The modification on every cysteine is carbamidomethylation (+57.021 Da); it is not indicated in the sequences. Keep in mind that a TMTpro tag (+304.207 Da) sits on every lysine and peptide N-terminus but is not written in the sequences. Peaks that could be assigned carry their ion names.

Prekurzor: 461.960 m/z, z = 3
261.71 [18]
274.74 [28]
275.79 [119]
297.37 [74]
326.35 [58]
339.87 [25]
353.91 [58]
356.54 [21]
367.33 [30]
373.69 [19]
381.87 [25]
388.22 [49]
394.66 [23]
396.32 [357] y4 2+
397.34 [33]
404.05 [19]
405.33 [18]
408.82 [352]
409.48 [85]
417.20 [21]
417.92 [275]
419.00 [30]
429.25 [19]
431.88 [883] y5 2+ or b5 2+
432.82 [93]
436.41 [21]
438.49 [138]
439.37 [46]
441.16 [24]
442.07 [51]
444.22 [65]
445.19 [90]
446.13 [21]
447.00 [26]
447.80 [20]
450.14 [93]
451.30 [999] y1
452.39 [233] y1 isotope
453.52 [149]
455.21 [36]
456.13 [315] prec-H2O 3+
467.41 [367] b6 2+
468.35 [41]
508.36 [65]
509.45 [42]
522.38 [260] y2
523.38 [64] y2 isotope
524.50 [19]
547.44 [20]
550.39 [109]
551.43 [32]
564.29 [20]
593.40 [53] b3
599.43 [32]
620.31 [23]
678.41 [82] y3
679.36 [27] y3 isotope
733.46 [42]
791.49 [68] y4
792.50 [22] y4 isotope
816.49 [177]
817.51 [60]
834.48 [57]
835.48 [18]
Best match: CGAIRAK - uncertain, 40%; alternatively SIDLTVK - outside chance, 10%; alternatively anything else - uncertain, 50%
More than one sequence is compatible with the scan.
Neutral mass: 1382.858 Da

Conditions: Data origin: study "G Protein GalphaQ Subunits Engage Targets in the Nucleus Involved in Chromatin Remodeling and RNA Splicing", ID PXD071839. Organism(s): Homo sapiens. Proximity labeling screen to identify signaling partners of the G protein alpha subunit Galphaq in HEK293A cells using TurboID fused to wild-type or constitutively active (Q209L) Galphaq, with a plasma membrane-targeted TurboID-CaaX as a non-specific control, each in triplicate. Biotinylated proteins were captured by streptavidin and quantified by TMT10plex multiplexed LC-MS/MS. Recorded for this sample: strain: HEK293A; material: cells; extract: streptavidin pulldown of biotinylated proteins; multiplexed conditions: Galphaq(Q209L)-TurboID, Galphaq(wild type)-TurboID, TurboID-CaaX control. The protein sample was treated with trypsin for digestion. Instrument = Orbitrap Fusion; fragmentation = CID. Low-resolution MS/MS; allow 0.5 m/z on fragment masses.